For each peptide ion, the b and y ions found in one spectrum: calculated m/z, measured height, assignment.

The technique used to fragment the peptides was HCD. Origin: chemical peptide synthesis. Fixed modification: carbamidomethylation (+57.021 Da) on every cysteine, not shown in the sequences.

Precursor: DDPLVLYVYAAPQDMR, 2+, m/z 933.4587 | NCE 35
(175.1190, 44) (y1)
(306.1594, 100) (y2)
(328.1139, 80) (b3)
(441.1980, 73) (b4)
(540.2664, 60) (b5)
(646.2977, 65) (y5)
(653.3505, 25) (b6)
(717.3348, 44) (y6)
(788.3719, 44) (y7)
(816.4138, 23) (b7)
(915.4822, 10) (b8)
(951.4353, 81) (y8)
(1050.5037, 53) (y9)
(1213.5670, 91) (y10)
(1326.6511, 89) (y11)
(1425.7195, 26) (y12)

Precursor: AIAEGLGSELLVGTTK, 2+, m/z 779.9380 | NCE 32
(147.1128, 12) (y1)
(185.1284, 81) (b2)
(248.1605, 22) (y2)
(256.1656, 39) (b3)
(349.2082, 13) (y3)
(385.2082, 8) (b4)
(406.2296, 83) (y4)
(442.2296, 20) (b5)
(505.2980, 46) (y5)
(555.3137, 7) (b6)
(612.3351, 3) (b7)
(618.3821, 29) (y6)
(652.3588, 5) (y13(2+))
(731.4662, 20) (y7)
(828.4098, 4) (b9)
(860.5088, 15) (y8)
(941.4938, 5) (b10)
(947.5408, 25) (y9)
(1004.5623, 100) (y10)
(1117.6464, 17) (y11)
(1174.6677, 51) (y12)
(1303.7103, 19) (y13)
(1374.7474, 23) (y14)

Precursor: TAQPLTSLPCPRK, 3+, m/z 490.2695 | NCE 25
(147.1128, 2) (y1)
(173.0921, 16) (b2)
(301.1506, 6) (b3)
(329.1787, 7) (y5(2+))
(400.2667, 1) (y3)
(429.2367, 3) (y7(2+))
(479.7606, 10) (y8(2+))
(536.3026, 7) (y9(2+))
(560.2973, 1) (y4)
(584.8290, 100) (y10(2+))
(612.3351, 5) (b6)
(648.8583, 17) (y11(2+))
(657.3501, 23) (y5)
(684.3768, 4) (y12(2+))
(770.4341, 2) (y6)
(857.4662, 4) (y7)
(958.5139, 6) (y8)
(1071.5979, 1) (y9)

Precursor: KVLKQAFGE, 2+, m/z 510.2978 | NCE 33
(148.0604, 55) (y1)
(205.0819, 82) (y2)
(228.1707, 16) (b2)
(334.7263, 5) (b6(2+))
(341.2547, 29) (b3)
(352.1503, 32) (y3)
(408.2605, 8) (b7(2+))
(423.1874, 5) (y4)
(436.7713, 3) (b8(2+))
(551.2460, 21) (y5)
(597.4083, 5) (b5)
(668.4454, 21) (b6)
(679.3409, 53) (y6)
(792.4250, 100) (y7)
(815.5138, 21) (b7)
(872.5353, 11) (b8)
(891.4935, 47) (y8)

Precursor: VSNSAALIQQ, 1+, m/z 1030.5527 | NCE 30
(147.0764, 12) (y1)
(275.1350, 69) (y2)
(388.2191, 17) (y3)
(459.2198, 29) (b5)
(501.3031, 16) (y4)
(530.2569, 95) (b6)
(643.3409, 100) (b7)
(756.4250, 30) (b8)
(884.4836, 8) (b9)

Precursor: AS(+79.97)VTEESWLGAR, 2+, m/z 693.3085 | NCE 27
(175.1190, 11) (y1)
(239.0428, 4) (b2)
(246.1561, 8) (y2)
(303.1775, 54) (y3)
(338.1112, 1) (b3)
(416.2616, 31) (y4)
(439.1588, 2) (b4)
(474.2327, 1) (y8(2+))
(524.7565, 12) (y9(2+))
(574.2908, 1) (y10(2+))
(602.3409, 31) (y5)
(689.3729, 75) (y6)
(818.4155, 80) (y7)
(947.4581, 70) (y8)
(1048.5059, 100) (y9)
(1147.5742, 7) (y10)